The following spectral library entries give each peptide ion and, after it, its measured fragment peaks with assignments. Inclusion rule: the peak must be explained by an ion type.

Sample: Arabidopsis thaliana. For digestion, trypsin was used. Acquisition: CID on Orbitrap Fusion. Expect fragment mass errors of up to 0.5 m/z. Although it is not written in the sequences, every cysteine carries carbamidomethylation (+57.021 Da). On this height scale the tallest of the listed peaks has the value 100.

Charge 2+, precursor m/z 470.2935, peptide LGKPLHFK
294.22 13 y2
299.42 5 b3
385.20 17 y6++
413.65 12 y7++
431.21 4 y3
461.30 67 precursor-H2O++
641.40 100 y5
646.41 16 b6
647.43 6 b6 M+1
793.51 9 b7
Estimated confidence: almost certain, 99%

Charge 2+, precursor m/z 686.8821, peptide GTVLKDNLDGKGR
240.05 18 b3-H2O
417.20 43 y4
558.35 32 y10++
645.22 17 y6
677.95 91 precursor-H2O++
759.53 23 y7
874.48 100 y8
956.54 40 b9
1002.42 30 y9
Estimated confidence: almost certain, 99%

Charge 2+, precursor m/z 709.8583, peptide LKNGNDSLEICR
242.12 11 b2
335.09 10 y2
448.15 23 y3
577.53 13 y4
642.39 24 b6
643.28 12 b6 M+1
653.28 56 y11++
690.48 11 y5
700.70 57 precursor-H2O++
777.41 40 y6
778.49 12 y6 M+1
892.53 11 y7
971.48 10 b9
1063.57 39 y9
1177.61 100 y10
1178.49 22 y10 M+1
Estimated confidence: almost certain, 99%